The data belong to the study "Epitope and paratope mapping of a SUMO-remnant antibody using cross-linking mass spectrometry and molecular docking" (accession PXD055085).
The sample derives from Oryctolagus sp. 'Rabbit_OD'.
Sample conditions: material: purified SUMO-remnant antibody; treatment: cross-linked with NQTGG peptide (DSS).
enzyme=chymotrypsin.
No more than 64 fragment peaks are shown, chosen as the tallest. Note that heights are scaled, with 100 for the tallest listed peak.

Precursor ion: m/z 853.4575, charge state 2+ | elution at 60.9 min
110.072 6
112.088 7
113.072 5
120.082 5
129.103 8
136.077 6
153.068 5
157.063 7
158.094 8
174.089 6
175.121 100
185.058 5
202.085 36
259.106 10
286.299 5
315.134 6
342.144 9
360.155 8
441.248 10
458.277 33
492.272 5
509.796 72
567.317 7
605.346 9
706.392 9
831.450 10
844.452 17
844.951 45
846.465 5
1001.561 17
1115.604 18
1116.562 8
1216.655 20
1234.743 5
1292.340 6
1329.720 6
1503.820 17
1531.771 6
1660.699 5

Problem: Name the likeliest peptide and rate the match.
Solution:
1) NSGTLTNGVRTFPSVR, probability 0.99

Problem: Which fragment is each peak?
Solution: 112.09 (imm. R-NH3), 120.08 (imm. F), 158.09 (y1-NH3), 174.09 (a2), 175.12 (y1), 185.06 (b2-NH3), 202.09 (b2), 259.11 (b3), 342.14 (b4-H2O), 360.16 (b4), 441.25 (y4-NH3), 458.28 (y4), 509.80 (y9++), 605.35 (y5), 706.39 (y6), 844.45 (precursor-H2O++), 844.95 (precursor-NH3++), 1001.56 (y9-NH3), 1115.60 (y10-NH3), 1216.66 (y11-NH3)

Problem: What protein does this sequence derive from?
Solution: Ig gamma chain C region (P01870, Oryctolagus cuniculus), residues 42 to 57 (shared; other genes: 13).

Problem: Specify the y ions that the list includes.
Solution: y1, y4, y5, y6 and y9.

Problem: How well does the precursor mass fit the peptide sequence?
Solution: The expected m/z is 853.4526, making the error +5.7 ppm.